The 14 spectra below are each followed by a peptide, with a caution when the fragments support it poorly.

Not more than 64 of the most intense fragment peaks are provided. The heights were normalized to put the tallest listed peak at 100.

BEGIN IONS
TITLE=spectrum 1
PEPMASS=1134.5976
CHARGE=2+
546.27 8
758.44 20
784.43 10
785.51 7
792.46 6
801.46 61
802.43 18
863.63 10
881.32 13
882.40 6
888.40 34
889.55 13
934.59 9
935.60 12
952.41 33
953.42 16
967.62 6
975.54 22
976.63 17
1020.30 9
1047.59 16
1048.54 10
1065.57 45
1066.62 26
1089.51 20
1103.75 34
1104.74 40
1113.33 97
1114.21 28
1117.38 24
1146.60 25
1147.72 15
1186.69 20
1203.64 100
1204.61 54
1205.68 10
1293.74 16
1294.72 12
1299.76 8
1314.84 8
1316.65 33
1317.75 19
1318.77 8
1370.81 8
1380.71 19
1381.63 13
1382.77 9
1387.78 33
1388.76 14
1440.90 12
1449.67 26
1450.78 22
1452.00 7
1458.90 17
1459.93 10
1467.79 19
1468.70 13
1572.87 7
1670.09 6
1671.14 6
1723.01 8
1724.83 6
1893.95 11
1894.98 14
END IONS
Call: YVASYLLAALGGNSSPSAK[Carbamyl]DIK
Confidence in the match: very likely
Alternative assignments: nothing close
Mods: carbamylation on K19
Intensity explained: 68%
Residues whose order the peaks leave open: Y1-L7, P16-A18, D20-K22
What each peak is:
  1203.64 y12
  801.46 y7
  1204.61 y12 M+1
  1065.57 b10
  888.40 y8
  952.41 b9
  1316.65 y13
  1387.78 y14
  1449.67 b15-H2O
  1066.62 b10 M+1
  1146.60 y11
  975.54 y9
  1450.78 b15-H2O M+1
  1089.51 y10
  1317.75 y13 M+1
  1467.79 b15
  1380.71 b14
  802.43 y7 M+1
  1458.90 y15
  976.63 y9 M+1
  953.42 b9 M+1
  1047.59 b10-H2O
  1293.74 b13
  1147.72 y11 M+1
  1894.98 b19 M+1
  1388.76 y14 M+1
  1468.70 b15 M+1
  889.55 y8 M+1
  1381.63 b14 M+1
  1294.72 b13 M+1
  1893.95 b19
  784.43 y7-NH3
  1048.54 b10-H2O M+1
  1459.93 y15 M+1
  934.59 b9-H2O
  1723.01 b18
  1370.81 y14-NH3
  546.27 y4
  792.46 b7-H2O

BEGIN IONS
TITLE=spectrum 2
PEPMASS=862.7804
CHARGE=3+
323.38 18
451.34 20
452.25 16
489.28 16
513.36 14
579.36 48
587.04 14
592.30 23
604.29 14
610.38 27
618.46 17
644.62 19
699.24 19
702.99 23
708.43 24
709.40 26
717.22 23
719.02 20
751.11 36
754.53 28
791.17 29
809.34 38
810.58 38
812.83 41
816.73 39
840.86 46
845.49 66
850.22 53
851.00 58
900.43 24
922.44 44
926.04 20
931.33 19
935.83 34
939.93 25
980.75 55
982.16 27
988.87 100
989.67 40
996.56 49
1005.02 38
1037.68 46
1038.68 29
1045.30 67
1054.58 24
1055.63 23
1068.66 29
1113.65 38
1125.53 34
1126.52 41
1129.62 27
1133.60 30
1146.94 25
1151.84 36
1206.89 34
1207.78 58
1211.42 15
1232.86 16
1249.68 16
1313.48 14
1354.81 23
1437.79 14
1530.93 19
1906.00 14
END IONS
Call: LYTTMPVAK[Carbamyl]LAGFLDLTEQEFR
Confidence in the match: likely
Alternative assignments: nothing close
What each peak is:
  988.87 y17++
  579.36 y4
  1037.68 y8
  922.44 y7
  809.34 y6
  1005.02 b18++
  1206.89 b21++
  1038.68 y8 M+1
  1068.66 b19++
  610.38 b5
  939.93 b17++
  1054.58 y18++
  708.43 y5
  592.30 b5-H2O
  1354.81 y11
  719.02 b13++
  451.34 y3
  1232.86 b11

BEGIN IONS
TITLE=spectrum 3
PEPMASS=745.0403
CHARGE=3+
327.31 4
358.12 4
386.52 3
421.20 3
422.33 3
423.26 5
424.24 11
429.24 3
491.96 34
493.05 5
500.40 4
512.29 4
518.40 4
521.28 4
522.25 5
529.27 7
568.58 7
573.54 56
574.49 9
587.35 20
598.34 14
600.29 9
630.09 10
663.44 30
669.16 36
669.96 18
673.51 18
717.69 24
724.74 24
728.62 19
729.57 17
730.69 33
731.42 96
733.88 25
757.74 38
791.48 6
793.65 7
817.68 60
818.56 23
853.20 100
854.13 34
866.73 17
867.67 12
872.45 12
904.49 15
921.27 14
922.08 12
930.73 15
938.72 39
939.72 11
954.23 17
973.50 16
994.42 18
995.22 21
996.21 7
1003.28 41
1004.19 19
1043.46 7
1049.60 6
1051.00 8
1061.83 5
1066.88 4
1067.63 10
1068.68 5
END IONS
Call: DIEK[Carbamyl]AC[Carbamidomethyl]QSIYPLHDVFVR
Confidence in the match: very likely
Alternative assignments: nothing close
Mods: carbamylation on K4 and carbamidomethylation on C6
Intensity explained: 46%
Residues whose order the peaks leave open: D1-I2, C6-Q7, Y10-L12, H13-V15, F16-R18
What each peak is:
  853.20 y14++
  731.42 b12++
  817.68 y13++
  573.54 y9++
  1003.28 y16++
  938.72 y15++
  669.16 y16+++
  491.96 y8++ or y12+++
  728.62 y12-H2O++
  673.51 y11++
  630.09 y10++
  600.29 b5
  529.27 b4
  358.12 b3
  512.29 b4-NH3
  421.20 y3

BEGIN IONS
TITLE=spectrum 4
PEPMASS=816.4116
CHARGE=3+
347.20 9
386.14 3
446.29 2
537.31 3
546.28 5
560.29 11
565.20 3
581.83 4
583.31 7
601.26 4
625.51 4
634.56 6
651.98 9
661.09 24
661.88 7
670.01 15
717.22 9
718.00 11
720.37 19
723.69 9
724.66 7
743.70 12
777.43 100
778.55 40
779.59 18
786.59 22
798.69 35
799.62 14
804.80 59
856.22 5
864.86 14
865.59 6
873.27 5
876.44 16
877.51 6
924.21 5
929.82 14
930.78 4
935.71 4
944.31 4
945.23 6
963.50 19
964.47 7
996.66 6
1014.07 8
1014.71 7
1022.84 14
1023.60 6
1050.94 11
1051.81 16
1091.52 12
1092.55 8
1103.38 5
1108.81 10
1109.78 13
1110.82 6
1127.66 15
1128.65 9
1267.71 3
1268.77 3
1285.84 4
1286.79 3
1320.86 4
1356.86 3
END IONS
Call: ELSGTIK[Carbamyl]EILGTAQSVGC[Carbamidomethyl]NVDGR
Confidence in the match: very likely
Alternative assignments: nothing close
Mods: carbamylation on K7 and carbamidomethylation on C18
Intensity explained: 57%
Residues whose order the peaks leave open: E1-L2, S3-I6, K7-I9, G11-T12, G22-R23
What each peak is:
  777.43 y7
  778.55 y7 M+1
  661.09 y13++
  786.59 b15++
  963.50 y9
  720.37 y6
  876.44 y8
  1127.66 b10
  670.01 b13-H2O++
  864.86 b17++
  1091.52 y10
  560.29 y5
  1108.81 b21++
  1128.65 b10 M+1
  651.98 y13-H2O++
  347.20 y3
  717.22 y14++
  1092.55 y10 M+1
  964.47 y9 M+1
  1014.71 b9
  583.31 b6-H2O
  877.51 y8 M+1
  996.66 b9-H2O
  924.21 y17++
  1103.38 y21++
  546.28 y10++
  581.83 y11++
  1285.84 b12
  601.26 b6
  1356.86 b13
  1286.79 b12 M+1
  1267.71 b12-H2O
  446.29 y4

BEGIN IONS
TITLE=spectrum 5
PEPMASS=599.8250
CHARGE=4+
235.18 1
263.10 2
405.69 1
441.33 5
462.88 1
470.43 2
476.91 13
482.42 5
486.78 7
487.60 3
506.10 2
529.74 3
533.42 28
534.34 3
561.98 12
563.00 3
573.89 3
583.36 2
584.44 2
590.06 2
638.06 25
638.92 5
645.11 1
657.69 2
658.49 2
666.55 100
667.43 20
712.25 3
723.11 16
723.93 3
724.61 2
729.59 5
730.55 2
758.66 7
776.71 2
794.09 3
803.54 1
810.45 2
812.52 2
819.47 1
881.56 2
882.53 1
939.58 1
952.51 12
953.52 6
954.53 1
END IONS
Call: YVASYLLAALGGNSSPSAK[Carbamyl]DIKK
Confidence in the match: long shot
Alternative assignments: YVASYLLAALGGNSSPSAKDIK[Carbamyl]K [long shot]
Positional isomers that this scan does not fully resolve.
What each peak is (best match):
  666.55 y13++
  533.42 b10++
  638.06 y12++
  723.11 y14++
  476.91 b9++ or y14-NH3+++
  952.51 b9
  561.98 b11++
  758.66 y15++
  953.52 b9 M+1
  482.42 y14+++
  794.09 y16++
  712.25 y21+++
  506.10 y15+++
  584.44 b5
  881.56 b8
  882.53 b8 M+1

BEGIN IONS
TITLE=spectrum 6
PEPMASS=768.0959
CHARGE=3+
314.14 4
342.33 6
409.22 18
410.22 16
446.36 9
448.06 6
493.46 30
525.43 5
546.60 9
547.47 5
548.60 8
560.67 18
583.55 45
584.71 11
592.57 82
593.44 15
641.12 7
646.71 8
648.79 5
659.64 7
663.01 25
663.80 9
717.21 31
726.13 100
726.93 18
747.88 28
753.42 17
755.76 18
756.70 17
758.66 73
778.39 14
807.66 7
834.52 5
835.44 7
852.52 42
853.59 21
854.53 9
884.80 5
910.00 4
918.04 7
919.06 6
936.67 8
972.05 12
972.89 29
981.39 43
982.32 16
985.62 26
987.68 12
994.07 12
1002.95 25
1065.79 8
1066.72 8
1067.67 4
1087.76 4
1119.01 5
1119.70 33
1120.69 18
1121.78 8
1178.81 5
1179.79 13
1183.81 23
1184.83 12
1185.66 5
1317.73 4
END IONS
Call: [Carbamyl]-ANIPWKVPGLPTPIENMILR
Confidence in the match: long shot
Alternative assignments: ANIPWK[Carbamyl]VPGLPTPIENMILR [long shot]
Positional isomers that this scan does not fully resolve.
What each peak is (best match):
  726.13 y13++
  592.57 y10++
  583.55 y10-H2O++
  981.39 y17++
  852.52 b7
  1119.70 b10
  717.21 y13-H2O++
  493.46 y8++
  985.62 y8
  1183.81 y10
  853.59 b7 M+1
  560.67 b10++
  1120.69 b10 M+1
  753.42 b6
  1184.83 y10 M+1
  659.64 b12++
  835.44 b7-NH3
  342.33 b3
  834.52 b7-H2O
  1317.73 b12
  314.14 a3

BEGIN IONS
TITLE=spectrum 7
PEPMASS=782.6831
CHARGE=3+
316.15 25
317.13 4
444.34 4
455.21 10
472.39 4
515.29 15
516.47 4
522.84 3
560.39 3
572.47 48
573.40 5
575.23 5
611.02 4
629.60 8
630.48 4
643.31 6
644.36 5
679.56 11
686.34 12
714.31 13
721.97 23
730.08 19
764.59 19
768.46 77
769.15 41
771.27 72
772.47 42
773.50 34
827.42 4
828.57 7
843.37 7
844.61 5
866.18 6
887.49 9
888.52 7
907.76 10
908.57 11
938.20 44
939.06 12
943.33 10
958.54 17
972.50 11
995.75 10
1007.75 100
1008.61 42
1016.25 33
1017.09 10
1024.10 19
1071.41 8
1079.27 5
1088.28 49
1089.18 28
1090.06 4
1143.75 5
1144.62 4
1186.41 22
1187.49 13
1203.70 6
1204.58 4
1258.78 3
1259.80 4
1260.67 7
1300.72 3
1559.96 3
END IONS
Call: [Carbamyl]-KGAGDGSDEEVDGKADGAEAKPAE
Confidence in the match: toss-up
Alternative assignments: K[Carbamyl]GAGDGSDEEVDGKADGAEAKPAE [long shot]
Positional isomers that this scan does not fully resolve.
What each peak is (best match):
  1088.28 y23++ or b11
  572.47 y12++
  938.20 y19++
  1016.25 b21++
  316.15 y3
  1186.41 b12-NH3
  1024.10 y21++
  730.08 b15++
  958.54 y10
  515.29 y5
  1187.49 b12-NH3 M+1
  714.31 b8-NH3
  679.56 y14++
  972.50 b10-NH3
  995.75 y20++
  455.21 b5-NH3
  907.76 b19-H2O++ or b19-NH3++
  943.33 b20-H2O++ or b20-NH3++
  887.49 y9
  1071.41 b11-NH3
  1260.67 b13
  1203.70 b12
  866.18 y17++
  1143.75 y12
  1204.58 b12 M+1
  516.47 y5 M+1
  472.39 b5
  1144.62 y12 M+1
  1258.78 y13

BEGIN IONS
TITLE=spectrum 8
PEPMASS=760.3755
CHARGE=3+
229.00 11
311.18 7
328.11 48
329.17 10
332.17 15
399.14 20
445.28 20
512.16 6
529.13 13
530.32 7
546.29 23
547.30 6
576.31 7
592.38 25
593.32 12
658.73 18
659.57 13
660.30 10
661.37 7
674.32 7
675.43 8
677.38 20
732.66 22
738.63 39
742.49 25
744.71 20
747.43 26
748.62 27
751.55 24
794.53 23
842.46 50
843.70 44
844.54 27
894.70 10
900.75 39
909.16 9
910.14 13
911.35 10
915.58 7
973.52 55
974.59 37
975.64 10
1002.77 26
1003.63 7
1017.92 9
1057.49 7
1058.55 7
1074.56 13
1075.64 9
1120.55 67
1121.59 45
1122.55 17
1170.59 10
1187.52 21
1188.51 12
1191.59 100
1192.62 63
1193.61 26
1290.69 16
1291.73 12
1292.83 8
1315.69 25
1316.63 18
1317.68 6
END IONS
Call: unassigned

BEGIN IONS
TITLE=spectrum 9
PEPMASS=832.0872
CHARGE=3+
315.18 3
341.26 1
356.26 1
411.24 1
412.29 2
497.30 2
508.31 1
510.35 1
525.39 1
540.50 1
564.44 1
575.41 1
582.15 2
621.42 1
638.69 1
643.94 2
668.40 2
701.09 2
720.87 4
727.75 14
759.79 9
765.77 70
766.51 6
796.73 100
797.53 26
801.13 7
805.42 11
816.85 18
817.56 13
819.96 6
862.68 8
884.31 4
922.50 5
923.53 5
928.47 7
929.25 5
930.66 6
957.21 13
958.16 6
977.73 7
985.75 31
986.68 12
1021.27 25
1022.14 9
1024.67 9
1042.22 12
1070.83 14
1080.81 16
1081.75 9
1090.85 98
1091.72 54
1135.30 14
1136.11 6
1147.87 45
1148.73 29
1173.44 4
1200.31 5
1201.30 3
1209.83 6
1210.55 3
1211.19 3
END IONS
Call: SINPLGGFVHYGEVTND[Carbamidomethyl]FVMLK
Confidence in the match: long shot
Alternative assignments: SINPLGGFVHYGEVTNDFVM[Carbamidomethyl]LK [long shot]
Positional isomers that this scan does not fully resolve.
What each peak is (best match):
  1090.85 y19++
  765.77 y20+++
  1147.87 y20++
  985.75 y17++
  957.21 y16++
  1042.22 y18++
  805.42 y13++
  1024.67 y8
  928.47 y15++
  923.53 y7
  315.18 b3

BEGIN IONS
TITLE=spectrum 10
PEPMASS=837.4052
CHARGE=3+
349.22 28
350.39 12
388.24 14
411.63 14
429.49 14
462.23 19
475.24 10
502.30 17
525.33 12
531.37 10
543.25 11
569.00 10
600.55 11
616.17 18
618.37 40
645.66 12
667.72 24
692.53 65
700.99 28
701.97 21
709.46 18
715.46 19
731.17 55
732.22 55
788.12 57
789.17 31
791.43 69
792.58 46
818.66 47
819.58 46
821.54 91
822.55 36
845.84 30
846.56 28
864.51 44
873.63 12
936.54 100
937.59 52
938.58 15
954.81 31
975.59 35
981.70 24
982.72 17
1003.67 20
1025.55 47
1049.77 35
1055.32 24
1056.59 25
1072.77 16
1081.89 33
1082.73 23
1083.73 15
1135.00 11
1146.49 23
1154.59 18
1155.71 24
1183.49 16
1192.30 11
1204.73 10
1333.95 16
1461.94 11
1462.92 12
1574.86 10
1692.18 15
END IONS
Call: [Carbamyl]-AFKDIDIEDLEELDPDFIMAK
Confidence in the match: toss-up
Alternative assignments: AFK[Carbamyl]DIDIEDLEELDPDFIMAK [long shot]
Positional isomers that this scan does not fully resolve.
What each peak is (best match):
  936.54 y8
  821.54 y7
  788.12 b13++
  731.17 b12++
  937.59 y8 M+1
  618.37 b5
  822.55 y7 M+1
  975.59 b8
  1049.77 y9
  1081.89 b18++
  845.84 b14++
  349.22 y3
  846.56 b7
  1003.67 y17++
  715.46 b6-H2O
  462.23 y4
  1072.77 b18-H2O++
  525.33 y9++
  645.66 y11-H2O++
  1574.86 b13

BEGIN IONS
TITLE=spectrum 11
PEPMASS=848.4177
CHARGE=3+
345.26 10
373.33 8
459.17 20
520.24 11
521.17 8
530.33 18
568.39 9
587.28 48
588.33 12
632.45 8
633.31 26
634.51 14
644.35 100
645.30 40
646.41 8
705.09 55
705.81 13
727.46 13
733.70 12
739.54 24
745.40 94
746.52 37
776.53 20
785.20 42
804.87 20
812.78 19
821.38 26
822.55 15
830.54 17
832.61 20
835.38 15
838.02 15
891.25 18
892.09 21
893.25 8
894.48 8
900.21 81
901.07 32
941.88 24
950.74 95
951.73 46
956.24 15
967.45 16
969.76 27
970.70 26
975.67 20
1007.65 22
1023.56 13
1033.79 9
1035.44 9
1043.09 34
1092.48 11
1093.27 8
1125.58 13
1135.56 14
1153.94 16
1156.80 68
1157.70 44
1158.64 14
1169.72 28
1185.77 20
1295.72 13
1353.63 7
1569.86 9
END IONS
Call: [Carbamyl]-ITDFIKFDTGNLC[Carbamidomethyl]MVTGGANLGR
Confidence in the match: likely
Alternative assignments: nothing close
What each peak is:
  644.35 y7
  950.74 b16++
  745.40 y8
  900.21 b15++
  1156.80 b21++
  705.09 b12++
  587.28 y6
  785.20 b13++
  645.30 y7 M+1
  746.52 y8 M+1
  1043.09 b19++
  633.31 b5
  1007.65 b18++
  892.09 y17++
  459.17 y4
  975.67 y10
  530.33 y5
  956.24 y18++
  1135.56 y11
  634.51 b5 M+1
  1023.56 b8
  1295.72 b11
  727.46 y8-H2O
  588.33 y6 M+1
  520.24 b4
  345.26 y3
  568.39 y11++

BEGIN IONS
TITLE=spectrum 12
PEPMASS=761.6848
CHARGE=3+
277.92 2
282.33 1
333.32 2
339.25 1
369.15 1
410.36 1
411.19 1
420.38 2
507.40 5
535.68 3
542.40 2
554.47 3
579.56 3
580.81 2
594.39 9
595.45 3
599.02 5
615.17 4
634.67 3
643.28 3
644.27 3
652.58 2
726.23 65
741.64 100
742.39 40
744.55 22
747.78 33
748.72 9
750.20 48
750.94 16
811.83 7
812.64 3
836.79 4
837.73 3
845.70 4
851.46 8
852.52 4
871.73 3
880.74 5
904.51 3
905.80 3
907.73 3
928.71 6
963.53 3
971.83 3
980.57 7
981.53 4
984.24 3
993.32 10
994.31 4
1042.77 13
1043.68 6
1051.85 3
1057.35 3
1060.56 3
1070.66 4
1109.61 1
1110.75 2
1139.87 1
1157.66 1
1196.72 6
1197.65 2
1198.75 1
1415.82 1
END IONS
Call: QAVEMKNDK[Carbamyl]SEEEQSSSSVK
Confidence in the match: likely
Alternative assignments: QAVEMK[Carbamyl]NDKSEEEQSSSSVK [long shot]
Positional isomers that this scan does not fully resolve.
What each peak is (best match):
  741.64 y13++
  1042.77 y18++
  993.32 y17++
  594.39 y6
  851.46 y8
  980.57 y9
  928.71 y16++
  1196.72 y11
  507.40 y5
  599.02 y11++
  845.70 b14++
  1070.66 b9-NH3
  981.53 y9 M+1
  852.52 y8 M+1
  595.45 y6 M+1
  963.53 y9-NH3
  652.58 b11++
  420.38 y4
  1197.65 y11 M+1
  333.32 y3
  1109.61 y10

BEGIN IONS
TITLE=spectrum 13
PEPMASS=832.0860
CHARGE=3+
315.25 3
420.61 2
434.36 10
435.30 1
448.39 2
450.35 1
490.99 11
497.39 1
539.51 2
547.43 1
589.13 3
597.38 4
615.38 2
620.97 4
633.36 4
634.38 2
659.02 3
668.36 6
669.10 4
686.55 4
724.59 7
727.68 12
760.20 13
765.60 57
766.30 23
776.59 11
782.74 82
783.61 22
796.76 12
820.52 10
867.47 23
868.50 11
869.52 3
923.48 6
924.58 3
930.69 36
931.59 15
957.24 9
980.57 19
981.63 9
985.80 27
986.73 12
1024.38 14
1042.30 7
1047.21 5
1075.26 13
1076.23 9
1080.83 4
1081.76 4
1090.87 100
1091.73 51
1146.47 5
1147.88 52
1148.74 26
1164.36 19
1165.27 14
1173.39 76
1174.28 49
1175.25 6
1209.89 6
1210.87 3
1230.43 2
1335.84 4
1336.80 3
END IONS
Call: SINPLGGFVHYGEVTNDFVM[Carbamidomethyl]LK
Confidence in the match: likely
Alternative assignments: nothing close
What each peak is:
  1090.87 y19++
  765.60 y20+++
  1147.88 y20++
  985.80 y17++
  867.47 b9-H2O
  1024.38 y8 or b19++
  957.24 y16++
  1042.30 y18++
  923.48 y7
  686.55 b13++
  924.58 y7 M+1
  315.25 b3
  448.39 y3

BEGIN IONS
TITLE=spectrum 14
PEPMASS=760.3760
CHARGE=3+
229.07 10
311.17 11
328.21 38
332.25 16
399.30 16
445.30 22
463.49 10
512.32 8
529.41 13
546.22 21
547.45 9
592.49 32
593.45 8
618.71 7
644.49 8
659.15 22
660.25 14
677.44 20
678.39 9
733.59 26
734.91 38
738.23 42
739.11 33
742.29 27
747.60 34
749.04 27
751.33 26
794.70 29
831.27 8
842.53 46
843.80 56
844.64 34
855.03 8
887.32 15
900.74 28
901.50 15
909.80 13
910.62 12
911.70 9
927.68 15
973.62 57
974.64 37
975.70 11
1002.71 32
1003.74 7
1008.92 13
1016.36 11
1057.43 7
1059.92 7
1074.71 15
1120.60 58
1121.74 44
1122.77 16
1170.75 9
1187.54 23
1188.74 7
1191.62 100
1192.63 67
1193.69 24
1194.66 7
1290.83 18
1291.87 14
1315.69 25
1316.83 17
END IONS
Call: no confident match

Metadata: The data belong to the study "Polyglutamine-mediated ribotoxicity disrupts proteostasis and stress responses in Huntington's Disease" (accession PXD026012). Organisms in this study: Homo sapiens and Mus musculus. Protein cleavage by trypsin. Fragment m/z values are accurate only to about 0.5.